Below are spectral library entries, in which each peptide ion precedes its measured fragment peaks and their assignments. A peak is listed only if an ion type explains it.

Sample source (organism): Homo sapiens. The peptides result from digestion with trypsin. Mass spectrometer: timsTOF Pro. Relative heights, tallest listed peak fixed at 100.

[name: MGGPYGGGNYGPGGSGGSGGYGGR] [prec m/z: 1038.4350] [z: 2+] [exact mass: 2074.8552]
506.21:29 [b5];
563.24:23 [b6];
566.27:20 [y6];
602.24:11 [b7-18];
620.26:32 [b7];
653.29:19 [y7];
710.33:14 [y8];
767.34:35 [y9];
774.28:16 [b9-17];
791.31:52 [b9];
854.37:24 [y10];
911.40:14 [y11];
915.89:14 [y21^2];
916.39:24 [y21^2 M+1];
926.39:26 [a10];
944.40:29 [y22^2];
944.90:43 [y22^2 M+1];
954.38:53 [b10];
972.91:15 [y23^2];
1011.40:62 [b11];
1029.44:59 [prec-18^2];
1029.92:17 [prec-17^2];
1065.48:100 [y13];
1122.48:69 [y14];
1165.46:10 [b13];
1222.49:12 [b14];
1285.55:10 [y15];
1513.63:21 [y18]
END
Conf.: 99%

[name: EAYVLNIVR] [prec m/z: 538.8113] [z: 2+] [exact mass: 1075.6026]
228.14:2 [internal-LN];
257.16:2 [y2-17];
274.19:2 [y2];
341.22:2 [internal-LNI];
346.14:7 [b3-18];
364.15:6 [b3];
370.25:2 [y3-17];
387.27:6 [y3];
440.29:2 [internal-VLNI];
445.21:5 [b4-18];
484.29:5 [y4-17];
501.32:37 [y4];
558.29:2 [b5-18];
597.37:5 [y5-17];
614.40:100 [y5];
696.44:2 [y6-17];
713.47:55 [y6];
876.53:31 [y7];
947.57:6 [y8]
END
Conf.: 99%

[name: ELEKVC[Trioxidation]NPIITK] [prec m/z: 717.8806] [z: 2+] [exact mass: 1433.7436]
230.15:2 [y2-18];
248.16:4 [y2];
258.15:3 [internal-EK];
354.17:5 [b3-18];
361.25:14 [y3];
372.18:8 [b3];
425.27:4 [internal-PIIT];
474.33:7 [y4];
482.26:6 [b4-18];
500.27:9 [b4];
553.38:3 [y5-18];
571.38:100 [y5];
581.33:23 [b5-18];
599.34:18 [b5];
685.42:19 [y6];
732.33:3 [b6-18];
836.38:3 [a7];
836.42:12 [y7];
846.36:6 [b7-18];
847.35:12 [b7-17];
864.38:15 [b7];
935.49:5 [y8];
1063.57:4 [y9];
1074.51:3 [b9];
1169.59:2 [b10-18];
1192.62:2 [y10]
END
Conf.: 90%